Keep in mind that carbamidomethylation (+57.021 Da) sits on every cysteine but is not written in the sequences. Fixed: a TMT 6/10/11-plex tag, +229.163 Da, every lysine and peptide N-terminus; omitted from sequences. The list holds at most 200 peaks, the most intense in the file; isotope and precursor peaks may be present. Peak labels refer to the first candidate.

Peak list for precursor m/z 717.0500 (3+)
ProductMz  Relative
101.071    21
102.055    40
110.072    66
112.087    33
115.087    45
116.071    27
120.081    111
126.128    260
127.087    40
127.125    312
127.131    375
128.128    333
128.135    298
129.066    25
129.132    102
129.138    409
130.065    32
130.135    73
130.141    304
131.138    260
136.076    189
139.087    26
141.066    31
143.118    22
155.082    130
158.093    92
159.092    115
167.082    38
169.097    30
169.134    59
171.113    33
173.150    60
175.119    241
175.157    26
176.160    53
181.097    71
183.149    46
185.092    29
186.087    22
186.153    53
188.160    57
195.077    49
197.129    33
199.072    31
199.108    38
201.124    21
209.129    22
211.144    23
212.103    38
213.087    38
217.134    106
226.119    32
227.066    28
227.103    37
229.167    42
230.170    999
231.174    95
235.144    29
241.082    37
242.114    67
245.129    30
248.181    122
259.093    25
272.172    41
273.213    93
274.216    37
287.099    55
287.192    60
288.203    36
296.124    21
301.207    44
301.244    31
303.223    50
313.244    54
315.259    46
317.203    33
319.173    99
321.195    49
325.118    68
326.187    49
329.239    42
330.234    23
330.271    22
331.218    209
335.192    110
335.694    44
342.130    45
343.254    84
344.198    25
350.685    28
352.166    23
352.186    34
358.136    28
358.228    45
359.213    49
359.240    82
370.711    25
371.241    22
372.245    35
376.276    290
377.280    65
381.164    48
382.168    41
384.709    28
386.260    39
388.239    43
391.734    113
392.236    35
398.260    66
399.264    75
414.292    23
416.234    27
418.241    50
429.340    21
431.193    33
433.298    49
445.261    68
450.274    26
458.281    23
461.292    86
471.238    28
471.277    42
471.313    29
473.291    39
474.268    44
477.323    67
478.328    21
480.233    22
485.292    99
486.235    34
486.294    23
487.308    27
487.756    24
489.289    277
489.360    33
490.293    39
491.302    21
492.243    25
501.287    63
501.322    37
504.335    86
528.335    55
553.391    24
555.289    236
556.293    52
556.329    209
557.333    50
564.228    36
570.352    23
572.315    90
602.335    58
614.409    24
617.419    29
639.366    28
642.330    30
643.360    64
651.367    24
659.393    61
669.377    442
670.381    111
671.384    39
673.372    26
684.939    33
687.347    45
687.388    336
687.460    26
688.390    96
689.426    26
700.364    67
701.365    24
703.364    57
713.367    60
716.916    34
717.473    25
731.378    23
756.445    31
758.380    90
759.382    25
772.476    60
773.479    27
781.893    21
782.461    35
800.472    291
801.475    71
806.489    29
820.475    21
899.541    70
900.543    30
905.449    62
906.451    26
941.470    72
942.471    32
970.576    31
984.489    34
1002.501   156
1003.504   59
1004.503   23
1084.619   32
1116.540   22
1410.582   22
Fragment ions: y1 +R 175.119; y3 +GS 319.173; y4 +V 418.241; b1 +T 331.218; b2 +G 388.239; b3 +T 489.289; b5 +PT 687.388; b6 +L 800.472; b7 +V 899.541; b8 +A 970.576; b9 +N 1084.619; y1-NH3 158.093; y6-CH4SO 572.315; b3-H2O 471.277; b5-H2O 669.377; b6-H2O 782.461; a1 303.223; a3 461.292; a5 659.393; a6 772.476; imm R-NH3 112.087; imm F 120.081; whole tag 230.170; reporter 126.128; reporter 127.125; reporter 127.131; reporter 128.128; reporter 128.135; reporter 129.132; reporter 129.138; reporter 130.135; reporter 130.141; reporter 131.138; whole tag iso1 231.174; b3 iso1 490.293; b5-H2O iso1 670.381; b5-H2O iso2 671.384; b5 iso1 688.390; a6 iso1 773.479; b6 iso1 801.475; b7 iso1 900.543
Candidate peptides: {"TGTPTLVANPFANM(ox)AVGSR": "99%"}
Modified residues: oxidation on M14
Monoisotopic mass: 2148.1200 Da
Precursor error: +3.8 ppm
Share of listed intensity explained: 48%
Cleavages seen: 11 of 18
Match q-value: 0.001

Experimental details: enzyme=trypsin. Acquired on Q Exactive HF with HCD.